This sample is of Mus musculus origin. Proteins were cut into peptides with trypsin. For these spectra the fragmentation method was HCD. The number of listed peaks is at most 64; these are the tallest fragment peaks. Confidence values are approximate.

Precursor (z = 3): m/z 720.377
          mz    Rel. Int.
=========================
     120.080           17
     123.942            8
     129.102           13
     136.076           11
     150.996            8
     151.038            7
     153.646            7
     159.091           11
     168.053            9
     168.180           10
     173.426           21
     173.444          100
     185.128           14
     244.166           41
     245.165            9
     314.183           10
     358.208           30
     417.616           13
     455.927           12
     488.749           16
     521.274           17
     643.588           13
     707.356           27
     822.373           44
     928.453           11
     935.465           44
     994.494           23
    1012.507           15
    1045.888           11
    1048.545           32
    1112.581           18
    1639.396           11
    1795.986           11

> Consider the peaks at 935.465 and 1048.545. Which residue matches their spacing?
The peaks are 113.080 apart, matching leucine or isoleucine (L/I) with residue mass 113.084.

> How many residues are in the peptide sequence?
Residues: 19.

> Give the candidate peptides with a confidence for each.
IANKPNADTSVLLN[Deamidated]WYNPK
Conf.: 99%

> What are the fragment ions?
129.102 -> y1-H2O+, 136.076 -> Imm-Y, 159.091 -> Imm-W, 185.128 -> b2+, 244.166 -> y2+, 314.183 -> int. ANK, 358.208 -> y3+, 521.274 -> y4+, 707.356 -> y5+, 822.373 -> y6+, 935.465 -> y7+, 994.494 -> b10-H2O+, 1012.507 -> b10+, 1048.545 -> y8+